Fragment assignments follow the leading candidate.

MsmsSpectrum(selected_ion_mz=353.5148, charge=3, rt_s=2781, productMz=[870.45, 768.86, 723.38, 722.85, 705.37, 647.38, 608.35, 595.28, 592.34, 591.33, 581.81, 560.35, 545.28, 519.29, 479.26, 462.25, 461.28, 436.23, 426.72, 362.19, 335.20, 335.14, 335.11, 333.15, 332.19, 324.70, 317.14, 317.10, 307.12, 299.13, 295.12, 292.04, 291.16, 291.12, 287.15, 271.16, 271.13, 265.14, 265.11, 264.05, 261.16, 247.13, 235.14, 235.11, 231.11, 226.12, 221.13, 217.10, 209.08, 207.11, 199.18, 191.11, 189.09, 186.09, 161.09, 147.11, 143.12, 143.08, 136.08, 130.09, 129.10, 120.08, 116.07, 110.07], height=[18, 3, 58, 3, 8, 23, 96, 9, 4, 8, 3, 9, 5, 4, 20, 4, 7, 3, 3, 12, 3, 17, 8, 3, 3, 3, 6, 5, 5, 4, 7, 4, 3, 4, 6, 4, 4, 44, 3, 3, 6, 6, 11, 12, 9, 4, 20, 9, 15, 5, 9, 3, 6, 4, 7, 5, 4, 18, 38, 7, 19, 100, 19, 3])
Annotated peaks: 120.08 Imm-F, 608.35 y5, 723.38 y6, 129.10 y1-H2O, 870.45 y7, 362.19 y6^2, 705.37 y6-H2O, 591.33 y5-NH3, 461.28 y4, 130.09 y1-NH3, 161.09 a2, 189.09 b2, 147.11 y1, 462.25 internal-FRTG, 426.72 y7-H2O^2
First choice: STFDFRTGK - firm
Modifications: none; Precursor error: +3.1 ppm; Explained intensity: 46%; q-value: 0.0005; Measured neutral mass: 1057.523 Da

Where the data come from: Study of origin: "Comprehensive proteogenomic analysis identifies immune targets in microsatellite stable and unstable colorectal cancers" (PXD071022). Species: Homo sapiens. Recorded for this sample: material: primary tumor tissue (colon); clinical group: gastrointestinal stromal tumor; extract: HLA class I peptides (W6/32 immunoprecipitation). Enzyme: none (no digestion step). The mass spectrometer used for acquisition was Orbitrap Ascend.